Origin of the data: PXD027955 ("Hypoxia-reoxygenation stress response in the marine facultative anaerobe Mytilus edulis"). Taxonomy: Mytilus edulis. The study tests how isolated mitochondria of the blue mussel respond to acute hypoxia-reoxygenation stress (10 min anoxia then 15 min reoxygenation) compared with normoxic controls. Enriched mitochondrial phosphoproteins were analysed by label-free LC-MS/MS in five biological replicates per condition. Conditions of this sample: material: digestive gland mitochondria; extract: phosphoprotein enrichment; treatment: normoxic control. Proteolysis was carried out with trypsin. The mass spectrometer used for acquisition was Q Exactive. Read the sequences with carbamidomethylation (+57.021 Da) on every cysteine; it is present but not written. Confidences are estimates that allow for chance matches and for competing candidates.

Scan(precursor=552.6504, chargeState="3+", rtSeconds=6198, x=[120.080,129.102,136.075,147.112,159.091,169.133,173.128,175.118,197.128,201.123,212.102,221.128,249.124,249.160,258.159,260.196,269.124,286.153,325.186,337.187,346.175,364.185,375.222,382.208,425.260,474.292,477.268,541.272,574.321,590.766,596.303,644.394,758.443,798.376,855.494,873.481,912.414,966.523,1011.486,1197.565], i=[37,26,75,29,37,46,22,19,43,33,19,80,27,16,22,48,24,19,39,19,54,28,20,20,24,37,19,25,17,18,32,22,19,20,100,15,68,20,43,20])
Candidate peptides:
- VTYLPVQPNGIVDLK 99%
PTMs: none
Chemical formula: C77H126N18O22
Bond coverage: 11 of 14
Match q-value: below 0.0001
From protein: cysteine desulfurase (MEDL_41806, A0A8S3T4Y5)
Residues: 175-189
Precursor neutral mass: 1654.929 Da
Marked peaks: 129.102 [y1-H2O]; 136.075 [imm. Y]; 147.112 [y1]; 169.133 [PV-CO internal]; 173.128 [a2]; 197.128 [PV internal]; 201.123 [b2]; 212.102 [PN internal]; 260.196 [y2]; 269.124 [PNG internal]; 325.186 [PVQ internal]; 346.175 [b3-H2O]; 364.185 [b3]; 375.222 [y3]; 382.208 [PNGI internal]; 474.292 [y4]; 477.268 [b4]; 574.321 [b5]; 596.303 [PNGIVD internal]; 644.394 [y6]; 758.443 [y7]; 855.494 [y8]; 966.523 [y9-NH3]
Looks chimeric with: TFLVWVNEEDHLR [z=3] - 175.118 [y1]; 249.124 [b2]; 425.260 [y3]; 798.376 [y6]; 912.414 [y7]; 1011.486 [y8]; 1197.565 [y9]